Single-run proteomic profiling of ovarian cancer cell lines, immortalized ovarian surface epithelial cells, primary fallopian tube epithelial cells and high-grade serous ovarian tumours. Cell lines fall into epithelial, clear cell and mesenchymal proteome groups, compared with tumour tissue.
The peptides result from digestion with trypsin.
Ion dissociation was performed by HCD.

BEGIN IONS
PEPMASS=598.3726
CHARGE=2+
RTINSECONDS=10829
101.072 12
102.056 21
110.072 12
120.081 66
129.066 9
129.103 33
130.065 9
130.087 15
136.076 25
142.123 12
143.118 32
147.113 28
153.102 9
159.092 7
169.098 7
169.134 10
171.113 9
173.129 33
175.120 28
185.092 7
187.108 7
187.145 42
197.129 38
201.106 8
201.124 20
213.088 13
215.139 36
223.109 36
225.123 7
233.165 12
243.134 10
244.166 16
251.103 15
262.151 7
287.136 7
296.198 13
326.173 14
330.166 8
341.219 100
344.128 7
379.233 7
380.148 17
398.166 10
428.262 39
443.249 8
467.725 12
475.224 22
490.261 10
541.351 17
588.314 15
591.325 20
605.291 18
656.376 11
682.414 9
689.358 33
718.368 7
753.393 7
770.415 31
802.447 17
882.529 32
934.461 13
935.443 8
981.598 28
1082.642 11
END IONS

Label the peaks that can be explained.
y1 = 147.113, y2 = 244.166, y3 = 341.219, y6 = 682.414, y8 = 882.529, y9 = 981.598, y10 = 1082.642, b2 = 215.139, y1-18 = 129.103, y1-17 = 130.087, b2-18 = 197.129, b3-18 = 296.198, a2 = 187.145, int SLE = 330.166, int SLEI = 443.249, immonium E = 102.056

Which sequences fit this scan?
ITVSLEIVPPK 0.99

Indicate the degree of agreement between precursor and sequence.
The calculated value is m/z 598.3685, and the resulting error is +6.9 ppm.

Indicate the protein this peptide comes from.
Hepatitis A virus cellular receptor 1 (HAVCR1, Q96D42), residues 118 to 128.

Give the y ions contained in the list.
y1, y2, y3, y6, y8, y9 and y10.